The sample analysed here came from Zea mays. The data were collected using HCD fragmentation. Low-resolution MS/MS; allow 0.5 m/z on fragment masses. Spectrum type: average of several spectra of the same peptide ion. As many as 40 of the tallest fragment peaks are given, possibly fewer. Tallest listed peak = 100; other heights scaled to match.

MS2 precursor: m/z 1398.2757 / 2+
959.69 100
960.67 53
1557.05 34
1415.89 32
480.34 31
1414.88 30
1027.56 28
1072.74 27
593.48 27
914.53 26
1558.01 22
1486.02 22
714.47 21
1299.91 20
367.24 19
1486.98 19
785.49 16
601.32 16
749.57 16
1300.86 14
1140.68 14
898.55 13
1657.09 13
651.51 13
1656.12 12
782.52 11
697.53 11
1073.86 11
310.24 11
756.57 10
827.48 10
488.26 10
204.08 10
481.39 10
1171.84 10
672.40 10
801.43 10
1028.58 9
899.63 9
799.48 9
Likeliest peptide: LLDDEQLAELVAAN[Deamidated]GAVIPLVGLLYGK, probability 99%
Molecular formula: C128H211N29O40 | Monoisotopic mass: 2794.5368 Da | Order not fixed by the main ion series: L1-Q6, G15-A16, P19-L20, V21-G22, Y25-K27
What each peak is: y3+ (367.24) | y4+ (480.34) | y4+ isotope (481.39) | y5+ (593.48) | b6-NH3+ (697.53) | b6+ (714.47) | y7+ (749.57) | a7+ (799.48) | b7+ (827.48) | b8+ (898.55) | b8+ isotope (899.63) | y9+ (959.69) | y9+ isotope (960.67) | b9+ (1027.56) | b9+ isotope (1028.58) | y10+ (1072.74) | y10+ isotope (1073.86) | b10+ (1140.68) | y11+ (1171.84) | y13+ (1299.91) | y13+ isotope (1300.86) | y14+ (1414.88) | y14+ isotope (1415.89) | y15+ (1486.02) | y15+ isotope (1486.98) | y16+ (1557.05) | y16+ isotope (1558.01) | y17+ (1656.12) | y17+ isotope (1657.09)